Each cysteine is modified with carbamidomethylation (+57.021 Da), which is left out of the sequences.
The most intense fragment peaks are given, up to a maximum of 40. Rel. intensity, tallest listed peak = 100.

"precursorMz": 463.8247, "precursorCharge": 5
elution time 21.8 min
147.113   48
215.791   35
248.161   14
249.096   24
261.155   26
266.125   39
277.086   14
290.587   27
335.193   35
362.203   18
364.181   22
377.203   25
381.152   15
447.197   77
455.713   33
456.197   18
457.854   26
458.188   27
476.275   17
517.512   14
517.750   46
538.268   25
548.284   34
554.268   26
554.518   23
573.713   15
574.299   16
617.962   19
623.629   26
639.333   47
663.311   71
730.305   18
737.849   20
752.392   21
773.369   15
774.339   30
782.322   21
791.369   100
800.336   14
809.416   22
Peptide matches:
1. TM(ox)VVHEKPDDLGRGGNEESTK	0.90
Mods: oxidation on M2; Chemical formula: C94H155N29O37S; Theoretical neutral mass: 2314.0859 Da; Error: +0.5 ppm; Share of listed intensity explained: 19%; Backbone bonds with an ion: 8 of 20; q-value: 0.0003; Observed mass: 2314.087 Da; Residues whose order the peaks leave open: T1-V4, H5-K7, P8-D10, G12-E17
Matched peaks: y1 (147.113), y2 (248.161), y3 (335.193), y10 2+ (517.750), y11 2+ (574.299), b17 3+ (617.962), y17 3+ (623.629), y14 2+ (737.849)

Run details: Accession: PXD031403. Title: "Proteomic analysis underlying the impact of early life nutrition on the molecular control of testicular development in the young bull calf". The material is from Bos taurus. The sample: material: testes parenchyma. The protease used was trypsin. Instrument = Q Exactive; fragmentation = HCD.